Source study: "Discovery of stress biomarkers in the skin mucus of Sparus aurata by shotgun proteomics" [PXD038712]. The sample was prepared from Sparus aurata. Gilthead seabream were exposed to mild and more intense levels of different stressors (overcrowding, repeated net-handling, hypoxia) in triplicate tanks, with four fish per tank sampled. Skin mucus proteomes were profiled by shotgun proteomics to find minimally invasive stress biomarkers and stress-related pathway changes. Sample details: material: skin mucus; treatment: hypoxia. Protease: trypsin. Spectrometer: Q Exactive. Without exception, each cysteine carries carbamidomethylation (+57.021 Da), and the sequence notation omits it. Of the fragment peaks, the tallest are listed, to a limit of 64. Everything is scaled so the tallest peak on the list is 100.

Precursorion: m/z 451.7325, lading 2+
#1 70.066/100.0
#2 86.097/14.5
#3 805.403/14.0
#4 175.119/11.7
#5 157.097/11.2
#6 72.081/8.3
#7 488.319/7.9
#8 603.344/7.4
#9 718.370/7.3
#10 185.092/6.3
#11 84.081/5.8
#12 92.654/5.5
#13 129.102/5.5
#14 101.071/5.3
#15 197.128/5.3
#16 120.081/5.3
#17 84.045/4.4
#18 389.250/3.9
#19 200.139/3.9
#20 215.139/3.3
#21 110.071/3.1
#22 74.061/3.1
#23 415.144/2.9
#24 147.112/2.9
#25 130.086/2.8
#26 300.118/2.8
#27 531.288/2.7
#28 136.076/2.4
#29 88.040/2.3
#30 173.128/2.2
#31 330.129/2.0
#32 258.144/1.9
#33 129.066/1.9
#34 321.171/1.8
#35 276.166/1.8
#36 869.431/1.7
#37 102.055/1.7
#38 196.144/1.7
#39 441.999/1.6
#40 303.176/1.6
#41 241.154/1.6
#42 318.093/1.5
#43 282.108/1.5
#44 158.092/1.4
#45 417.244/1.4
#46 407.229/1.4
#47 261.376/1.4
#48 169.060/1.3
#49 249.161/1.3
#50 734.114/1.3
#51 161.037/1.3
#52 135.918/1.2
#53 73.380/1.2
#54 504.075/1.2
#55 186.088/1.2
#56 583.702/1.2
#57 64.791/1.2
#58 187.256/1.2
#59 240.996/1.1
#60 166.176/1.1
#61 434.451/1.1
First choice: PSDDVLTR [99%]
Modified residues: none
Error: -0.1 ppm
Share of listed intensity explained: 71%
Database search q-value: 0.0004
Protein: CAP, adenylate cyclase-associated protein 1 (yeast) (CAP1, A0A671UB66)
Location: 22-29
Precursor neutral mass: 901.450 Da
Order not shown by the fragments: none
Labelled peaks: y1 +R 175.119; y2 +T 276.166; y3 +L 389.250; y4 +V 488.319; y5 +D 603.344; y6 +D 718.370; y7 +S 805.403; b2 +PS 185.092; b3 +D 300.118; b4 +D 415.144; y1-NH3 158.092; b3-H2O 282.108; a2 157.097; internal LT-H2O 197.128; internal LT 215.139; internal SDD 318.093; internal DDV 330.129; Imm-P 70.066; Imm-V 72.081; Imm-T 74.061; Imm-L/I 86.097; Imm-D 88.040